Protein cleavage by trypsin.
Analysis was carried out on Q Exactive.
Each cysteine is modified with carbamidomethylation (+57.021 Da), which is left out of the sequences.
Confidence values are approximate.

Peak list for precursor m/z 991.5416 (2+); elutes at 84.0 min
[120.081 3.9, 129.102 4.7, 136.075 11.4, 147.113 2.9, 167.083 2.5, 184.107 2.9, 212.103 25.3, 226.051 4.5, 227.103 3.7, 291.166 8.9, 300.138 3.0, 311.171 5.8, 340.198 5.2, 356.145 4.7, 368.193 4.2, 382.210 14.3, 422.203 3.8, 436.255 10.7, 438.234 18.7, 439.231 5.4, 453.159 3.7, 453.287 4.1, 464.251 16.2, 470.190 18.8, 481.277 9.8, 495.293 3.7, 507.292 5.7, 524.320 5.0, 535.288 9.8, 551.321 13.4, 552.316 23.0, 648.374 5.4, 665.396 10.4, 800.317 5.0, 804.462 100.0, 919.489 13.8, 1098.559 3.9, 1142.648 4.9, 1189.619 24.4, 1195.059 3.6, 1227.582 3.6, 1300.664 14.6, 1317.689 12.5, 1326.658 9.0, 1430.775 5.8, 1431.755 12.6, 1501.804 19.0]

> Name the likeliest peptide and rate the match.
LGPNVAIQGNVDPGVLFGSK
Reliability: 0.99

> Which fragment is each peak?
{"immonium F": 120.081, "y1-H2O": 129.102, "y1": 147.113, "PN-CO internal": 184.107, "PN internal": 212.103, "y3": 291.166, "PNV internal": 311.171, "GPNV internal": 368.193, "b4": 382.210, "y4": 438.234, "b5-NH3": 464.251, "b5": 481.277, "PNVAI internal": 495.293, "a6": 524.320, "b6-NH3": 535.288, "y5": 551.321, "b6": 552.316, "b7-NH3": 648.374, "b7": 665.396, "y8": 804.462, "y9": 919.489, "y12": 1189.619, "y13-NH3": 1300.664, "y13": 1317.689, "y14": 1430.775, "b15": 1431.755, "y15": 1501.804}

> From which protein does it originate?
Uroporphyrinogen decarboxylase (LOC101250511, A0A3Q7GR78), residues 321 to 340.

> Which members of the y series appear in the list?
y1, y3, y4, y5, y8, y9, y12, y13, y14 and y15.

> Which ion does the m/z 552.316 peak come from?
The signal at m/z 552.316 is annotated b6: the first 6 residues (LGPNVA), charge 1+.

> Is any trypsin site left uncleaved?
No missed cleavages.